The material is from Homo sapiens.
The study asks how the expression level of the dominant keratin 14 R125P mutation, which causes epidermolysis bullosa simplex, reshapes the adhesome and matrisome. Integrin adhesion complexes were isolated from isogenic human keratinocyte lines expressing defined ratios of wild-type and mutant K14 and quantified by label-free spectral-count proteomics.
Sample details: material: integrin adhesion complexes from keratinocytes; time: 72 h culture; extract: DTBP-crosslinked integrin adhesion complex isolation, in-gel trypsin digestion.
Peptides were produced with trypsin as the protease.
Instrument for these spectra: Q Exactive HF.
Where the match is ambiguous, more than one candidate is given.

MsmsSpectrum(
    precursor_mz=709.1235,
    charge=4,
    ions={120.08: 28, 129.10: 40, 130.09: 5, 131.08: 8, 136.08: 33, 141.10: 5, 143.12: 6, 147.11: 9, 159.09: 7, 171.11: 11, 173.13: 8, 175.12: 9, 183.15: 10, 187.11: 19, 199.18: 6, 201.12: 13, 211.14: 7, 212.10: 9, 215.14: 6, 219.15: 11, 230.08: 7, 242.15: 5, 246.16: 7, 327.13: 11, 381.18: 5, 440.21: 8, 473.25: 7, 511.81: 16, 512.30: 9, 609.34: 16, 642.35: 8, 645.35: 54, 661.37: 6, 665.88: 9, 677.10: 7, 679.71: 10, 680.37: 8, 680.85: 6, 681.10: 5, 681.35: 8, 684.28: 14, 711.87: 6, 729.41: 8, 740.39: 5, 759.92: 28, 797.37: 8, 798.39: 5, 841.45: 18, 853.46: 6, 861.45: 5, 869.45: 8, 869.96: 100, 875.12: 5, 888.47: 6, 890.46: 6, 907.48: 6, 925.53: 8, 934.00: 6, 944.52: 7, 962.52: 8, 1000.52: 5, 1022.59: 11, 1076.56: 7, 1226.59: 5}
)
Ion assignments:
175.12	y1 +R
473.25	y4 +PNS
609.34	y10++
665.88	y11++ +L
759.92	y13++ +TS
841.45	y14++ +Y
869.96	y15++ +G
962.52	y16++ +K(cam)
679.71	y17+++ +L
1076.56	y18++ +D
875.12	y22+++
907.48	y23+++ +P
680.85	y23++++
211.14	b2 +LP
440.21	b4 +ND
797.37	b7 +LED
740.39	y6-NH3
853.46	y7-NH3
1000.52	y8-NH3
861.45	y15-NH3++
183.15	a2
173.13	int SL-CO
201.12	int SL
212.10	int PN
230.08	int ND
242.15	int LQ
327.13	int PND
684.28	int PNDLED
120.08	Imm-F
136.08	Imm-Y
Best candidate: LPNDLEDLK(cam)GYTSLSLFLQRPNSR [40%]